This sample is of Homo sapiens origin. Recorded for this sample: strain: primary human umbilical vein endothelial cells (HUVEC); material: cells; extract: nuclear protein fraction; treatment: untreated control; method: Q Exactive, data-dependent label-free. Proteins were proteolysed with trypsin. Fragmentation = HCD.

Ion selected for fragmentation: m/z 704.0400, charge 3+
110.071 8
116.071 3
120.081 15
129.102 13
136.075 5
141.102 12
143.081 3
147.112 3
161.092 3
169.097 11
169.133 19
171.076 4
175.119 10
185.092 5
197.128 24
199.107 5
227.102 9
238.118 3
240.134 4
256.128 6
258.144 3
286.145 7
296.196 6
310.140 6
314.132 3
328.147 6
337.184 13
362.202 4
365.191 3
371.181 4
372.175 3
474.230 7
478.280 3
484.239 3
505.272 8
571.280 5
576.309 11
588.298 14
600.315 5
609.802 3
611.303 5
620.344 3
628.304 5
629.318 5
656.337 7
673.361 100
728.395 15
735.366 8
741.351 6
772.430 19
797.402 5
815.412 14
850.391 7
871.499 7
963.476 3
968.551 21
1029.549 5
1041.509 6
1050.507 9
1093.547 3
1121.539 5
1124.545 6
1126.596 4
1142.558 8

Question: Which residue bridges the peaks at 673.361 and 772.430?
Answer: The step is 99.069; valine (V) has residue mass 99.068 and matches it.

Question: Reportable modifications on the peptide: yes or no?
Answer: The answer is no.

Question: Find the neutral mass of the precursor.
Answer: Mass (neutral) 2109.098 Da, computed as (m/z − 1.00728) × 3.

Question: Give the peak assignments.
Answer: internal-PA-CO (141.10), internal-PA (169.10), internal-PV-CO (169.13), y1 (175.12), internal-SP (185.09), internal-PV (197.13), internal-TP (199.11), internal-PE (227.10), b2-H2O (240.13), b2 (258.14), internal-PVV (296.20), internal-PET-H2O (310.14), internal-SPE (314.13), internal-PET (328.15), y6++ (337.18), internal-ELE (372.18), y4 (505.27), y5 (576.31), b5-H2O (611.30), b5 (629.32), y6-NH3 (656.34), y6 (673.36), y7 (772.43), b7-H2O (797.40), b7 (815.41), y8 (871.50), y9 (968.55), b9 (1041.51), b10-H2O (1124.55), b10 (1142.56)

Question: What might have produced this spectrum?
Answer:
* KELEEVSPETPVVPATTQR (0.99)